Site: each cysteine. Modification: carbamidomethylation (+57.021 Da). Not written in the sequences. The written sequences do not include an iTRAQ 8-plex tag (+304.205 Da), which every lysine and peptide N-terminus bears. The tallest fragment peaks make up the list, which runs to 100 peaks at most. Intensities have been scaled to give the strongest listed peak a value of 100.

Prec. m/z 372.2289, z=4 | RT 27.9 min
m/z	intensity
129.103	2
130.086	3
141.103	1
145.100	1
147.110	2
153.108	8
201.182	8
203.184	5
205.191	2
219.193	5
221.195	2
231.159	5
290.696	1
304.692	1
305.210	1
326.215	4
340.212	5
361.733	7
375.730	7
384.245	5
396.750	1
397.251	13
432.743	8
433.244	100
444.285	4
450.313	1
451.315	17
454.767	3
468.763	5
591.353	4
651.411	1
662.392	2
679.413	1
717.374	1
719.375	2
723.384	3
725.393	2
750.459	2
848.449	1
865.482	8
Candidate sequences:
  RFAADAVK (99%)
Chemical formula: C53[13C]14H112N18[15N]2O17 | Error: -4.0 ppm | Intensity explained: 62% | Source protein: Transaldolase (TALDO1, A0A452E613) | Observed mass: 1484.886 Da | Residues the ladder does not order: none
What each peak is: 231.159: b1^2 | 304.692: b2^2 | 305.210: intact tag | 340.212: b3^2 | 375.730: b4^2 | 433.244: b5^2 | 451.315: y1 | 468.763: b6^2 | 591.353: b2-17 | 662.392: b3-17 | 679.413: b3 | 750.459: b4 | 848.449: b5-17 | 865.482: b5

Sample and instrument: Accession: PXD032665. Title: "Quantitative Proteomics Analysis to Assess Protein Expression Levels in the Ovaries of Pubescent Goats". The sample analysed here came from Capra hircus. The study compares ovarian protein abundance between prepubertal and pubertal goats of an indigenous breed to find proteins linked to puberty onset. Left ovaries from three prepubertal and three pubertal goats were labelled with iTRAQ, pooled and analysed together by LC-MS/MS. Conditions of this sample: strain: Anhui white goat; material: ovary; itraq mix: prepubertal and pubertal ovaries. The proteins were cleaved with trypsin. The mass spectrometer used for acquisition was Q Exactive HF.